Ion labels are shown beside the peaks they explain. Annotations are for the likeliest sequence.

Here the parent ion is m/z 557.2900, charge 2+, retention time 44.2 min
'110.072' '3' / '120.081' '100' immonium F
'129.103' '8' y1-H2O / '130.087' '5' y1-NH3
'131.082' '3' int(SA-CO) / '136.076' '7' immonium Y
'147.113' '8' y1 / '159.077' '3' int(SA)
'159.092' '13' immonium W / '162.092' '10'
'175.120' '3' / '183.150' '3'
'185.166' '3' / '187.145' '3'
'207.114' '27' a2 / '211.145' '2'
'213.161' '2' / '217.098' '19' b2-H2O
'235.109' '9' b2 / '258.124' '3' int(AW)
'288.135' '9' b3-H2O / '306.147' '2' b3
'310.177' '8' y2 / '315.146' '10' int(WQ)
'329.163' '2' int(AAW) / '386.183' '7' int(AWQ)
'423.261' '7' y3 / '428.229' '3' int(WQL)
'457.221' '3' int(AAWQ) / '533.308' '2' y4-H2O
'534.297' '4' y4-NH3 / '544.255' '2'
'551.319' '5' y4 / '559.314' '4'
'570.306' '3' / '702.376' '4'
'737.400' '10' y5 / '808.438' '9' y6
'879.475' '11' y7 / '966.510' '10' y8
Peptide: FSAAWQLYK (almost certain, 99%)
Modified residues: none
Molecular formula: C55H76N12O13
Monoisotopic mass: 1112.5655 Da
Error: -0.0 ppm
Matched intensity: 88%
Cleavages seen: 8 of 8
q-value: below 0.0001
Stretches of unproven order: none

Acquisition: The digesting enzyme was trypsin. Fragmented by HCD.